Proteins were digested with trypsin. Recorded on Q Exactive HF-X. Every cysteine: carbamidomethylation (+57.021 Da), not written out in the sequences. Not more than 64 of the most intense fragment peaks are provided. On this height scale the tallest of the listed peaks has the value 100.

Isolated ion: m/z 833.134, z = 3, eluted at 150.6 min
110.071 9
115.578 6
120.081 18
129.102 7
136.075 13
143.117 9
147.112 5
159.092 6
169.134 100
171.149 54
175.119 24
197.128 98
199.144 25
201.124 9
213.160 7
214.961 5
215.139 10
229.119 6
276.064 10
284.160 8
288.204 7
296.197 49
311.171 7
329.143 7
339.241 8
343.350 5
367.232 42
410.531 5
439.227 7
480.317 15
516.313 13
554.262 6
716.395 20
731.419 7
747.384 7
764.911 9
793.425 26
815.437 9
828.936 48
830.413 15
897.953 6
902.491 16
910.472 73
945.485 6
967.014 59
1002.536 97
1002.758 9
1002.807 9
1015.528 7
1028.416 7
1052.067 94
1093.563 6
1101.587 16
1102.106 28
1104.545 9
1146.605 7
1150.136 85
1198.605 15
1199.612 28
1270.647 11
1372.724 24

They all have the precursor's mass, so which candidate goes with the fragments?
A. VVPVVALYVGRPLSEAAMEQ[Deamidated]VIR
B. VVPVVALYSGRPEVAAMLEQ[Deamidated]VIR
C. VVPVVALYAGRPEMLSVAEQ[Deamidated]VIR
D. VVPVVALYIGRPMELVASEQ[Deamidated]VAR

Option C.

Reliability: 0.95
Marked peaks: y1 (175.119) | y2 (288.204) | y4 (516.313) | y6 (716.395) | y8 (902.491) | y10 (1146.605) | y12 (1372.724) | y13^2+ (764.911) | y14^2+ (793.425) | y15^2+ (828.936) | y16^2+ (910.472) | y17^2+ (967.014) | y18^2+ (1002.536) | y19^2+ (1052.067) | y20^2+ (1101.587) | y21^2+ (1150.136) | b2 (199.144) | b3 (296.197) | a2 (171.149) | internal VP-28 (169.134) | internal VP (197.128) | internal LS (201.124) | internal VI (213.160) | internal Q[Deamidated]V (229.119) | internal PVVA (367.232) | internal PVVAL (480.317) | Imm-Y (136.075)